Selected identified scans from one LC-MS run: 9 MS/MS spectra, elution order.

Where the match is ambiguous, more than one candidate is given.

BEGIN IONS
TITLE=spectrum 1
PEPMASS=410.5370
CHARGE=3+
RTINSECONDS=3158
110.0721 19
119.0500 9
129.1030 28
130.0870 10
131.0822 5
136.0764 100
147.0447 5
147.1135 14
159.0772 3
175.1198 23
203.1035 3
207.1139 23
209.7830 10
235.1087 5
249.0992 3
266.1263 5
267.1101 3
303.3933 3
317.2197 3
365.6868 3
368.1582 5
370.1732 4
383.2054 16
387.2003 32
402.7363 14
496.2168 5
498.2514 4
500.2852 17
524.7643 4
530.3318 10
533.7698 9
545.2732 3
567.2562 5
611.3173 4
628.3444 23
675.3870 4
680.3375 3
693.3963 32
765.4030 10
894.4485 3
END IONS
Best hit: YATEHQIPDR, secure
Mods: none; Formula: C53H80N16O18; Precursor error: +4.5 ppm; Bonds covered: 8 of 9; Protein: Glutamate dehydrogenase, mitochondrial (Gdh, P54385); Peptide ends: one end was not made by the enzyme
Matched peaks: {"175.1198": "y(1)", "387.2003": "y(3)", "500.2852": "y(4)", "628.3444": "y(5)", "765.4030": "y(6)", "383.2054": "y(6)^2", "894.4485": "y(7)", "498.2514": "y(8)^2", "533.7698": "y(9)^2", "235.1087": "b(2)", "370.1732": "y(3)-NH3", "611.3173": "y(5)-NH3", "524.7643": "y(9)-H2O^2", "207.1139": "a(2)", "249.0992": "int EH-H2O", "266.1263": "int HQ", "267.1101": "int EH", "368.1582": "int TEH", "496.2168": "int TEHQ", "110.0721": "immonium H", "136.0764": "immonium Y"}

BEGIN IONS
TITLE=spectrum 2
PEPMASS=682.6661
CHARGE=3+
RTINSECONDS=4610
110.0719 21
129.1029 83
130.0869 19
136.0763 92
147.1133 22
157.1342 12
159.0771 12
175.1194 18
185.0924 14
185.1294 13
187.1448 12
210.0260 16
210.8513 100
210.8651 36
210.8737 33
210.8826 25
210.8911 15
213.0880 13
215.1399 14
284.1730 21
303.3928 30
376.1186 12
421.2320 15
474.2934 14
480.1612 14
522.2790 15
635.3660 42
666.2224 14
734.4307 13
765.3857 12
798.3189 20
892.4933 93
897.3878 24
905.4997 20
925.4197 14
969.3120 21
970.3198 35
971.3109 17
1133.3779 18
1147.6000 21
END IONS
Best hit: KYMEDMVGGQGNVLTHHK via the M+2 peak, secure
Mods: none; Formula: C87H138N26O27S2; Bonds covered: 9 of 17; Protein: Proline dehydrogenase 1, mitochondrial (slgA, Q04499)
Matched peaks: {"147.1133": "y(1)", "284.1730": "y(2)", "421.2320": "y(3)", "522.2790": "y(4)", "635.3660": "y(5)", "734.4307": "y(6)", "905.4997": "y(8)", "1147.6000": "y(11)", "798.3189": "b(6)", "897.3878": "b(7)", "129.1029": "y(1)-H2O", "130.0869": "y(1)-NH3", "376.1186": "int MED", "110.0719": "immonium H", "136.0763": "immonium Y"}

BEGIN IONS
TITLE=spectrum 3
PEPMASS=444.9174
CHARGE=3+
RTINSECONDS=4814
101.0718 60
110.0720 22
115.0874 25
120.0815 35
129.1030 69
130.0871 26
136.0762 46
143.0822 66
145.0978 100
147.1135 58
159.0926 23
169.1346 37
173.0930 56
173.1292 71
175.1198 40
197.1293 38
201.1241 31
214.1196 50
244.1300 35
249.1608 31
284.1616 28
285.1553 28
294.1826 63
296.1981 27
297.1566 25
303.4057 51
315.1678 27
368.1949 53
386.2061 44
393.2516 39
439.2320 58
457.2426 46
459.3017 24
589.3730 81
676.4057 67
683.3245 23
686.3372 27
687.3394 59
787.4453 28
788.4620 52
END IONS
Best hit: TAAAAAAQSPVVFK via the M+1 peak, secure
Mods: none; Formula: C60H98N16O18; Bonds covered: 10 of 13; Protein: Sulfide:quinone oxidoreductase, mitochondrial (Sqor, Q9VZF6)
Matched peaks: {"147.1135": "y(1)", "294.1826": "y(2)", "393.2516": "y(3)", "197.1293": "y(3)^2", "589.3730": "y(5)", "676.4057": "y(6)", "173.0930": "b(2)", "244.1300": "b(3)", "315.1678": "b(4)", "386.2061": "b(5)", "457.2426": "b(6)", "129.1030": "y(1)-H2O", "130.0871": "y(1)-NH3", "787.4453": "y(7)-NH3", "297.1566": "b(4)-H2O", "368.1949": "b(5)-H2O", "439.2320": "b(6)-H2O", "145.0978": "a(2)", "115.0874": "int AA-CO", "143.0822": "int AA", "214.1196": "int AAA", "284.1616": "int SPV", "285.1553": "int AAAA", "296.1981": "int PVV", "101.0718": "immonium Q", "120.0815": "immonium F"}

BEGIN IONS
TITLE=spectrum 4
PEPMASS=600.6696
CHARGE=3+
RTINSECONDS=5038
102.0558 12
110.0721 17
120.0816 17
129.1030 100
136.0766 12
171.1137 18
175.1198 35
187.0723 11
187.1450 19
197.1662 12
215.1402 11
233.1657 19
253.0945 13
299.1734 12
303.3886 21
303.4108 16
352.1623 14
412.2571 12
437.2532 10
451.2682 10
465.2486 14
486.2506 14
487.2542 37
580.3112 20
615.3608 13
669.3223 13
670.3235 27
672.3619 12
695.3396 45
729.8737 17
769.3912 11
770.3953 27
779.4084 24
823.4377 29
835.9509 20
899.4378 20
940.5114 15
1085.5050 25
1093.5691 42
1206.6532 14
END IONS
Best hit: KLVDHIGNVKDELYR via the M+1 peak, secure
Mods: none; Formula: C80H131N23O24; Bonds covered: 11 of 14; Protein: MICOS complex subunit Mic60 (Mitofilin, P91928)
Matched peaks: {"175.1198": "y(1)", "451.2682": "y(3)", "580.3112": "y(4)", "695.3396": "y(5)", "823.4377": "y(6)", "1093.5691": "y(9)", "1206.6532": "y(10)", "672.3619": "y(11)^2", "729.8737": "y(12)^2", "779.4084": "y(13)^2", "835.9509": "y(14)^2", "352.1623": "int VDH", "465.2486": "int LVDH", "102.0558": "immonium E", "110.0721": "immonium H", "136.0766": "immonium Y"}

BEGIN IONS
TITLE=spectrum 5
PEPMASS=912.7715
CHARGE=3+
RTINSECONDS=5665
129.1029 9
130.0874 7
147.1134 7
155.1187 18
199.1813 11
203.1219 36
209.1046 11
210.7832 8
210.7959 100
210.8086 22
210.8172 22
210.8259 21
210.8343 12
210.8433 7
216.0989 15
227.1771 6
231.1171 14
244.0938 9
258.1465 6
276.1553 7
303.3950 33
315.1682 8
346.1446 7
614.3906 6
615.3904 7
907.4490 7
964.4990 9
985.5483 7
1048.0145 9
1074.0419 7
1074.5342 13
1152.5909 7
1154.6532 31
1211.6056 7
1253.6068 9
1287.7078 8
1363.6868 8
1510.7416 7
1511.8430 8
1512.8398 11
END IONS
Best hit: VMDQDGYIADETQDPQLGREVVEK via the M+1 peak, probable
Mods: none; Formula: C115H183N31O44S; Bonds covered: 7 of 23; Protein: 2-oxoisovalerate dehydrogenase subunit alpha (Bckdha, Q9VHB8)
Matched peaks: {"147.1134": "y(1)", "276.1553": "y(2)", "1154.6532": "y(10)", "907.4490": "y(16)^2", "1074.0419": "y(19)^2", "231.1171": "b(2)", "346.1446": "b(3)", "129.1029": "y(1)-H2O", "130.0874": "y(1)-NH3", "258.1465": "y(2)-H2O", "203.1219": "a(2)", "1074.5342": "y(19)^2 13C"}

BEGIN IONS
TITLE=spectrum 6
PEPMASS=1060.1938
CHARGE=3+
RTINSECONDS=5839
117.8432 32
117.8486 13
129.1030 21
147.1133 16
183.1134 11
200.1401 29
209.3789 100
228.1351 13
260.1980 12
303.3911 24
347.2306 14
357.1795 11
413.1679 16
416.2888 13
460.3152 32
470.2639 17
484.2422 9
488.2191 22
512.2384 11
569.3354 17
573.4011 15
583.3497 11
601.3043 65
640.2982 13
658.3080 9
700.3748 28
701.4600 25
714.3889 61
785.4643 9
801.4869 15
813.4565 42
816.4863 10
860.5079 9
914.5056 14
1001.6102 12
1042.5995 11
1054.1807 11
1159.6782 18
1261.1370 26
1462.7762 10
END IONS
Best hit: QVSDVEPEKWSSDVETSDGTSIKQEGVLK via the M+1 peak, probable
Mods: none; Formula: C135H217N35O53; Bonds covered: 9 of 28; Protein: Larval cuticle protein 65Ab1 (Lcp65Ab1, C0HL62)
Matched peaks: {"147.1133": "y(1)", "260.1980": "y(2)", "416.2888": "y(4)", "801.4869": "y(7)", "1001.6102": "y(9)", "1159.6782": "y(11)", "1462.7762": "y(14)", "228.1351": "b(2)", "658.3080": "b(6)", "129.1030": "y(1)-H2O", "413.1679": "b(4)-NH3", "512.2384": "b(5)-NH3", "640.2982": "b(6)-H2O", "200.1401": "a(2)", "1054.1807": "parent-NH3^3", "484.2422": "int EPEK"}

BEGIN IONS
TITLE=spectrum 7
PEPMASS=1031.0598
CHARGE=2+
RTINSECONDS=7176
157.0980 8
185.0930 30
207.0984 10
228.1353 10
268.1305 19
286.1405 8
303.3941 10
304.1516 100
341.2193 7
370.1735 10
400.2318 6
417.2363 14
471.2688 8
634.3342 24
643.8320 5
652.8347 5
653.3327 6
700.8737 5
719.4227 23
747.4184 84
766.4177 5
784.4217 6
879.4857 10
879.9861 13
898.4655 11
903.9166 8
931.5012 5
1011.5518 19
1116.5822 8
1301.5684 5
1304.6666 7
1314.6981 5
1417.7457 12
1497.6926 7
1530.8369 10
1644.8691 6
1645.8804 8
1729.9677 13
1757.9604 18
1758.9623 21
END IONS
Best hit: SRGVAYLPSGQSTLLNLPST, secure
Mods: none; Formula: C90H149N25O30; Precursor error: +7.2 ppm; Bonds covered: 12 of 19; Protein: Prohibitin 1 (Phb1, P24156); Peptide ends: one end was not made by the enzyme
Matched peaks: {"207.0984": "y(2)", "304.1516": "y(3)", "417.2363": "y(4)", "1314.6981": "y(13)", "400.2318": "b(4)", "471.2688": "b(5)", "634.3342": "b(6)", "747.4184": "b(7)", "931.5012": "b(9)", "1116.5822": "b(11)", "1304.6666": "b(13)", "652.8347": "b(13)^2", "1417.7457": "b(14)", "1530.8369": "b(15)", "1644.8691": "b(16)", "1757.9604": "b(17)", "879.4857": "b(17)^2", "286.1405": "y(3)-H2O", "643.8320": "b(13)-H2O^2", "719.4227": "a(7)", "1729.9677": "a(17)", "157.0980": "int GV", "185.0930": "int PS", "228.1353": "int LN", "341.2193": "int LLN", "370.1735": "int PSGQ", "653.3327": "b(13)^2 13C", "879.9861": "b(17)^2 13C", "1645.8804": "b(16) 13C", "1758.9623": "b(17) 13C"}

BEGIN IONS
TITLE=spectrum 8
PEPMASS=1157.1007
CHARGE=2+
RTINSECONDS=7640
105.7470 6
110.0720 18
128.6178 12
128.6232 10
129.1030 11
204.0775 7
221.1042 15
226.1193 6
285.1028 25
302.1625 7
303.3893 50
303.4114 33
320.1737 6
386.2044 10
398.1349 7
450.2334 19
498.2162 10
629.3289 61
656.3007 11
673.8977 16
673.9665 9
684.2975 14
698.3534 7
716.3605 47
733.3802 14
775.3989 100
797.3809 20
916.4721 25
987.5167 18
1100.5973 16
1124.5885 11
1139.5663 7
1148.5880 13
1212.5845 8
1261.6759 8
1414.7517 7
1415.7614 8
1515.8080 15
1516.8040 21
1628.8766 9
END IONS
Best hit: HM[Oxidation]VNWITTNVLASISPQQEK via the M+1 peak, secure
Mods: oxidation on M2; Formula: C101H162N28O32S; Bonds covered: 10 of 19; Protein: ATP synthase subunit b, mitochondrial (ATPsynB, Q94516)
Matched peaks: {"629.3289": "y(5)", "716.3605": "y(6)", "916.4721": "y(8)", "987.5167": "y(9)", "1100.5973": "y(10)", "1414.7517": "y(13)", "1515.8080": "y(14)", "1628.8766": "y(15)", "285.1028": "b(2)", "498.2162": "b(4)", "684.2975": "b(5)", "797.3809": "b(6)", "1212.5845": "b(10)", "129.1030": "y(1)-H2O", "386.2044": "y(3)-H2O", "698.3534": "y(6)-H2O", "221.1042": "b(2)-CH4SO", "320.1737": "b(3)-CH4SO", "733.3802": "b(6)-CH4SO", "1148.5880": "b(10)-CH4SO", "1261.6759": "b(11)-CH4SO", "656.3007": "a(5)", "1124.5885": "parent-CH4SO^2", "226.1193": "int PQ", "110.0720": "immonium H", "1415.7614": "y(13) 13C", "1516.8040": "y(14) 13C"}

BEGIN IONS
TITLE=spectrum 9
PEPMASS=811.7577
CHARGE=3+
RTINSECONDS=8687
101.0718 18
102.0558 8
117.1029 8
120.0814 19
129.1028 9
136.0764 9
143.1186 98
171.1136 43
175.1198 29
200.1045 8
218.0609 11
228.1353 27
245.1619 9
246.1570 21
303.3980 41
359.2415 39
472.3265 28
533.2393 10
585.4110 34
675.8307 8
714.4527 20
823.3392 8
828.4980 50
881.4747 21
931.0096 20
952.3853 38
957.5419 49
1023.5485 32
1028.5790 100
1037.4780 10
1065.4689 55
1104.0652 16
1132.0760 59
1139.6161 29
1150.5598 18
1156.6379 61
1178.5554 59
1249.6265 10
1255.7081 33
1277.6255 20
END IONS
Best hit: AVGC[Carbamidomethyl]GQVEELIVQAENELILAR with a sodium ion in place of a proton (+21.982 Da); the site is not settled, probable
Protein: NADH dehydrogenase (Ubiquinone) 13 kDa B subunit (ND-13B, Q9VTB4)
Matched peaks: {"175.1198": "y(1)", "246.1570": "y(2)", "359.2415": "y(3)", "472.3265": "y(4)", "585.4110": "y(5)", "714.4527": "y(6)", "828.4980": "y(7)", "957.5419": "y(8)", "1028.5790": "y(9)", "1156.6379": "y(10)", "1255.7081": "y(11)", "881.4747": "y(15)^2", "931.0096": "y(16)^2", "1023.5485": "y(18)^2", "1132.0760": "y(20)^2", "171.1136": "b(2)", "228.1353": "b(3)", "823.3392": "b(8)", "952.3853": "b(9)", "1065.4689": "b(10)", "1178.5554": "b(11)", "1277.6255": "b(12)", "1139.6161": "y(10)-NH3", "143.1186": "a(2)", "1037.4780": "a(10)", "1150.5598": "a(11)", "1249.6265": "a(12)", "200.1045": "int QA", "218.0609": "int GC[Carbamidomethyl]", "101.0718": "immonium Q", "102.0558": "immonium E"}

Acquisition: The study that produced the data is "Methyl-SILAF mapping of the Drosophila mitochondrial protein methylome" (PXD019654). organism=Drosophila melanogaster. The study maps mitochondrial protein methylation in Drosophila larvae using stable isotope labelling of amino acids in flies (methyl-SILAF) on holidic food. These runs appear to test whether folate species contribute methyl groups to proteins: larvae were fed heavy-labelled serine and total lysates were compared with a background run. Proteins were proteolysed with trypsin. Acquired with HCD fragmentation.